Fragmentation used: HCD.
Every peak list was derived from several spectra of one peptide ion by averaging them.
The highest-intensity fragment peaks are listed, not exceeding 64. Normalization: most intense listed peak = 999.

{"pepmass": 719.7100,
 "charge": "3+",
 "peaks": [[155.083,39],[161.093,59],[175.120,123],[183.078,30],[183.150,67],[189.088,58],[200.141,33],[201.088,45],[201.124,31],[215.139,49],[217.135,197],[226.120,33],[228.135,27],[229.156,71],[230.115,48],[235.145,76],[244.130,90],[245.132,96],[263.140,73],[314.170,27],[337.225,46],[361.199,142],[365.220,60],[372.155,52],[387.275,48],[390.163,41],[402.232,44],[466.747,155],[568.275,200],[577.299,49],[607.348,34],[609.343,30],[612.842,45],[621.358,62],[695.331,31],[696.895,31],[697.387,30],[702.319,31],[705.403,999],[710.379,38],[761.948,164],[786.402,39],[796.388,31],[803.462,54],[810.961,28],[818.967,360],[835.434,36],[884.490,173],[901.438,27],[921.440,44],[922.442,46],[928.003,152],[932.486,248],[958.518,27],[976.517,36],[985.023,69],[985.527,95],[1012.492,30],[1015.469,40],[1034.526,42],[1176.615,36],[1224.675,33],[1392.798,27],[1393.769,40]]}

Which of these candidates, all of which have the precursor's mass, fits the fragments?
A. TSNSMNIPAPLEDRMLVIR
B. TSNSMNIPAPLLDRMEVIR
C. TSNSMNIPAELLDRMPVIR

The answer is TSNSMNIPAPLLDRMEVIR, option B. Count the b and y ions that match: 11 for A, 13 for B and 11 for C.

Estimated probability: 99%
Peak assignments: 175.120 = y1 | 387.275 = y3 | 803.462 = y6 | 402.232 = y6++ | 621.358 = y10++ | 705.403 = y12++ | 761.948 = y13++ | 818.967 = y14++ | 884.490 = y15++ | 928.003 = y16++ | 985.023 = y17++ | 189.088 = b2 | 390.163 = b4 | 1224.675 = y10-NH3 | 612.842 = y10-NH3++ | 696.895 = y12-NH3++ | 976.517 = y17-NH3++ | 372.155 = b4-H2O | 161.093 = a2 | 200.141 = int NI-CO | 228.135 = int NI | 607.348 = int PAPLLD | 697.387 = y12-NH3++ isotope | 985.527 = y17++ isotope